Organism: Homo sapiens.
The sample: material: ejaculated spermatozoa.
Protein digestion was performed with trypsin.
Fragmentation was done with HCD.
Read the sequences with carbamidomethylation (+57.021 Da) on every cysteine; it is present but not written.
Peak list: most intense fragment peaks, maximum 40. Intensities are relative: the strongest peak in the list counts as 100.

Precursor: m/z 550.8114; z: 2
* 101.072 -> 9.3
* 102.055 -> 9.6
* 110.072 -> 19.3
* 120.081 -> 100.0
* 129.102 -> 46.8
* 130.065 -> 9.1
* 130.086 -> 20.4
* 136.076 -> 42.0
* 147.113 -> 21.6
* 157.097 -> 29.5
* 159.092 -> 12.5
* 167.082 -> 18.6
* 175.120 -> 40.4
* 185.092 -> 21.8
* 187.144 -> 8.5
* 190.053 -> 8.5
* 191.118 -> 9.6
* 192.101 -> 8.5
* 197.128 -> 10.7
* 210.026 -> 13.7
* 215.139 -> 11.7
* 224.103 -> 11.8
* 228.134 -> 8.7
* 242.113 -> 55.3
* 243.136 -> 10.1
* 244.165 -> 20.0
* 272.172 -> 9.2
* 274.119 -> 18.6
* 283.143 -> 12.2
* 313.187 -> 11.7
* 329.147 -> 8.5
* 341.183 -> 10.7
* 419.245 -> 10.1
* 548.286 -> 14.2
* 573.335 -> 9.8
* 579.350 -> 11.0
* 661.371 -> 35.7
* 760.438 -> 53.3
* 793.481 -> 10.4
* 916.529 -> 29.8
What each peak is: y1 +R 175.120, y3 +MI 419.245, y4 +E 548.286, y5 +L 661.371, y6 +V 760.438, y8 +GV 916.529, b2 +[Acetyl]-AA 185.092, b3 +G 242.113, b4 +V 341.183, b2-H2O 167.082, b3-H2O 224.103, a2 157.097, a4 313.187, int LE-CO 215.139, int AGV 228.134, int LE 243.136, imm E 102.055
Peptide candidates: {"[Acetyl]-AAGVVLEMIR": "99%"}
Mods: acetylation on the N-terminus
Monoisotopic mass: 1099.6060 Da
Explained intensity: 47%
Bond coverage: 7 of 9
Taxon: Homo sapiens
Precursor neutral mass: 1099.608 Da